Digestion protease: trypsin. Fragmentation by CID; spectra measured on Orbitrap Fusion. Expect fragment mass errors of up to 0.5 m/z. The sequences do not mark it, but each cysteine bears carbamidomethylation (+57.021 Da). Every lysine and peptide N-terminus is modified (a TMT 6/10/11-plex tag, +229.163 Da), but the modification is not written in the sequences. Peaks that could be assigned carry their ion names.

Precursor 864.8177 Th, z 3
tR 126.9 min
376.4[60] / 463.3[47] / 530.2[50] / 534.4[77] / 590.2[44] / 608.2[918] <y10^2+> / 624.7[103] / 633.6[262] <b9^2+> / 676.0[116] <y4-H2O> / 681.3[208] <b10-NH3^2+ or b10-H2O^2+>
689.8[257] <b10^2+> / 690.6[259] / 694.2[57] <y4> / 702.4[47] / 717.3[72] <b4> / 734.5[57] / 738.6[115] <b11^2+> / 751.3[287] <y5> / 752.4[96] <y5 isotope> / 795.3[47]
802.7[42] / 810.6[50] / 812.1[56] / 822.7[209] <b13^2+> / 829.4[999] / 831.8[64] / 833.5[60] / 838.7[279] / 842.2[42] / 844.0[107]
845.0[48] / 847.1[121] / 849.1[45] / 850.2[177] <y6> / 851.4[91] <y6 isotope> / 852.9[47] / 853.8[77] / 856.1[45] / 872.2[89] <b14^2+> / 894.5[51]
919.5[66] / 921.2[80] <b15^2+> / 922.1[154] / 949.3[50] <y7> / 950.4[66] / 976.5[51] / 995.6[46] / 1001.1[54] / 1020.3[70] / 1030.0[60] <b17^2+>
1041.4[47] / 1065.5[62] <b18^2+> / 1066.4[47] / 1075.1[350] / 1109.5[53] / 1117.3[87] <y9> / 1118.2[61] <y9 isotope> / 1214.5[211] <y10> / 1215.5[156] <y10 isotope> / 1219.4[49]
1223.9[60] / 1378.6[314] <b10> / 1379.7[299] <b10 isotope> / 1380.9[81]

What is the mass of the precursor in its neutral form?
Neutral mass: 2591.431 Da; formula: (m/z − 1.00728) × 3.

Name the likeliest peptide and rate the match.
ARPYLFSNSLPPAVVGCASK (high, 99%)

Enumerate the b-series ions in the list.
b4, b9, b10, b11, b13, b14, b15, b17 and b18.